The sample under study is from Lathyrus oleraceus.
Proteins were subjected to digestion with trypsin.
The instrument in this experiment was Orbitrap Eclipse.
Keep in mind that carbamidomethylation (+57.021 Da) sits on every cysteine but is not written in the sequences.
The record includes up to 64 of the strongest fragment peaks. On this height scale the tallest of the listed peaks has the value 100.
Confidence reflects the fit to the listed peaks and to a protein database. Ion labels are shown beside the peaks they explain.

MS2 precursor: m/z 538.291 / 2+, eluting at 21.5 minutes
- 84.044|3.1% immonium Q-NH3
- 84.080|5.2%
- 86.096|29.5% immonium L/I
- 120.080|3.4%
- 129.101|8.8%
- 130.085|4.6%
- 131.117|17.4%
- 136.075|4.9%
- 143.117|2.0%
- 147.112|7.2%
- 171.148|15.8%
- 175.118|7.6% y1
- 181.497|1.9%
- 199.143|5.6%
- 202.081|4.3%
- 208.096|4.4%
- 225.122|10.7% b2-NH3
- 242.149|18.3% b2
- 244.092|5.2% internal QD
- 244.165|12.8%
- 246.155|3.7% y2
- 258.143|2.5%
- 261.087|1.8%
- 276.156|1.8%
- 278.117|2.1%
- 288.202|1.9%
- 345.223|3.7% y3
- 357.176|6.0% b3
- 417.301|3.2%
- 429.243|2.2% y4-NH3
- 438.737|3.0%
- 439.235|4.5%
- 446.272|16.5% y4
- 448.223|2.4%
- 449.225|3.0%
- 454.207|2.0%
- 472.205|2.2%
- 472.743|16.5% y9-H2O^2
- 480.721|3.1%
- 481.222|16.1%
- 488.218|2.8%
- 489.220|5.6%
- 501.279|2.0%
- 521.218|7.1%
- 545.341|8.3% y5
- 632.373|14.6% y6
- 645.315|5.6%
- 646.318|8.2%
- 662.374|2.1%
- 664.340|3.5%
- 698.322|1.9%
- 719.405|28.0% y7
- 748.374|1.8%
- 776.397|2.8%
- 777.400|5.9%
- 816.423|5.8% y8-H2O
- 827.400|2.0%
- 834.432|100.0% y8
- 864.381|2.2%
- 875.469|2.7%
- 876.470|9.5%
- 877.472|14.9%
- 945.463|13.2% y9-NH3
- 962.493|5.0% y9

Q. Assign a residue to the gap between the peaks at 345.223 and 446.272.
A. The match is threonine (T): gap 101.049, residue mass 101.048.

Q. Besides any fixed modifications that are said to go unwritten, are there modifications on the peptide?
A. No, nothing to report.

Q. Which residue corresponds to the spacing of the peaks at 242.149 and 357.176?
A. Peak-to-peak difference 115.027; matches aspartate (D), residue mass 115.027.

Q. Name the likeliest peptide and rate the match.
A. LQDSSVTVAR
Posterior probability: 0.99
Other candidates: none close

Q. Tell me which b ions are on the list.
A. b2 and b3.